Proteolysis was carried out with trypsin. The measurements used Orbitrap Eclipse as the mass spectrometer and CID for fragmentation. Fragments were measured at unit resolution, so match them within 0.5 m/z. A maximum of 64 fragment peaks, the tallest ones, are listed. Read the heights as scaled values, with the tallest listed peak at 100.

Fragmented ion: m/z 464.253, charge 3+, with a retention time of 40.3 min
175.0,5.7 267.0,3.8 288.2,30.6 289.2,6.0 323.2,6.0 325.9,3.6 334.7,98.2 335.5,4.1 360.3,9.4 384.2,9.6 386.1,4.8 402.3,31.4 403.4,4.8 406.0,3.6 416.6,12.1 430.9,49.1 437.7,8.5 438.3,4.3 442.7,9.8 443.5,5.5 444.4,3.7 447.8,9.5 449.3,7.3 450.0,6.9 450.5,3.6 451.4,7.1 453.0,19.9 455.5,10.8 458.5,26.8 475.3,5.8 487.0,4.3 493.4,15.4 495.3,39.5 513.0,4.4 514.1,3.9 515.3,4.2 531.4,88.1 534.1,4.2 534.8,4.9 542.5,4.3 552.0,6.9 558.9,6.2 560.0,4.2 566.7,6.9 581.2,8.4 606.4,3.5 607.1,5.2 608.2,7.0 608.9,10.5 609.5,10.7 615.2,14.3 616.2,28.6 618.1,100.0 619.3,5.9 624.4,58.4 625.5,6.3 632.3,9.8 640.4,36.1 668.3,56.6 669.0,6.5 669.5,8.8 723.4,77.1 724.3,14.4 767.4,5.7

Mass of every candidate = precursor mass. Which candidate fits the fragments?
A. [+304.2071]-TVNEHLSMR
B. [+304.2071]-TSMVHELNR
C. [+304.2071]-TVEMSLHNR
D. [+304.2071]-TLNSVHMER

B - [+304.2071]-TSMVHELNR. Matched b and y ion counts: 6 for A, 17 for B, 7 for C and 4 for D.

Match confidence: 99%
Peak annotations:
y(5)^2: 334.7
y(6)^2 or y(3)-H2O: 384.2
y(3): 402.3
y(3) isotope: 403.4
b(5)^2: 430.9
prec-H2O^3: 458.5
b(2)-H2O: 475.3
b(2): 493.4
b(6)^2: 495.3
y(4): 531.4
b(7)^2: 552.0
b(3)-H2O: 606.4
b(8)^2: 608.9
b(3): 624.4
b(3) isotope: 625.5
y(5): 668.3
b(4): 723.4
b(4) isotope: 724.3
y(6): 767.4